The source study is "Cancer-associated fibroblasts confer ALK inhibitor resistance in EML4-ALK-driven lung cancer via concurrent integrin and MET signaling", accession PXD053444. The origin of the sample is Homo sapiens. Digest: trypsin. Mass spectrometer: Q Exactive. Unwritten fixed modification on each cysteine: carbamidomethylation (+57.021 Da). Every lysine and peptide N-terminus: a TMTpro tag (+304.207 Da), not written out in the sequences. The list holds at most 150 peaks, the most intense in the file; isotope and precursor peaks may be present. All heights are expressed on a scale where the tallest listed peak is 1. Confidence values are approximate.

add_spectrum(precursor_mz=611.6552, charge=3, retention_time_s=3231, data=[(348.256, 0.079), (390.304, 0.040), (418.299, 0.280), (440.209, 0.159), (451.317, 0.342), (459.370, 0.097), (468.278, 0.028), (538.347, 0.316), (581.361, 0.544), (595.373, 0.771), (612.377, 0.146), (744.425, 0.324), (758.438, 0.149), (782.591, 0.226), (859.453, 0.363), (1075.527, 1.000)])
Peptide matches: {"LYYDTDYGSK": 0.99}
Modified residues: only the fixed ones
Elemental formula: C72[13C]14H127N13[15N]4O26
Matched intensity: 85%
Bonds covered: 8 of 9
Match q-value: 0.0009
Organism: Homo sapiens
Neutral mass: 1831.944 Da
Residues whose order the peaks leave open: T5-D6
Peak identities: y1 at 451.317; y2 at 538.347; y3 at 595.373; y4 at 758.438; b1 at 418.299; b2 at 581.361; b3 at 744.425; b4 at 859.453; b6 at 1075.527; a1 at 390.304